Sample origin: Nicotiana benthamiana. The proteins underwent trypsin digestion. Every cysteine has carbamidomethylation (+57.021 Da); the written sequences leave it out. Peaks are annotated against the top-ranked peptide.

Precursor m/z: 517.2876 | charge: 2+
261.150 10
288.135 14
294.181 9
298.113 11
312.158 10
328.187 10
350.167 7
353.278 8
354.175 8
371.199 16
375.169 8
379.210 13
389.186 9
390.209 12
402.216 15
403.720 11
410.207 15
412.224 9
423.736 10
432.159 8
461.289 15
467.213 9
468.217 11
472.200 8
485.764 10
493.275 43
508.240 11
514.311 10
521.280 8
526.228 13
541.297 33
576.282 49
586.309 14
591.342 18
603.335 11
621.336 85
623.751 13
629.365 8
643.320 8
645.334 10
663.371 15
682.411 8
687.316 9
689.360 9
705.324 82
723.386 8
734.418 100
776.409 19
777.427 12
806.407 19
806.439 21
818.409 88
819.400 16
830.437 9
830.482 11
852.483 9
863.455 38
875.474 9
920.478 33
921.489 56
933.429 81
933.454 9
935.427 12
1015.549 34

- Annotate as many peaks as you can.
  734.418 y6 | 621.336 y5 | 493.275 y4 | 863.455 y7 | 920.478 y8 | 541.297 b5 | 294.181 y2

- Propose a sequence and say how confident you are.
  1) LGELQAQFK: 0.99

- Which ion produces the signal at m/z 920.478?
  Peak at m/z 920.478, assigned y8: the last 8 residues (GELQAQFK), charge 1+.

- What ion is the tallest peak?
  m/z 734.418 corresponds to y6, i.e. the last 6 residues (LQAQFK), charge 1+.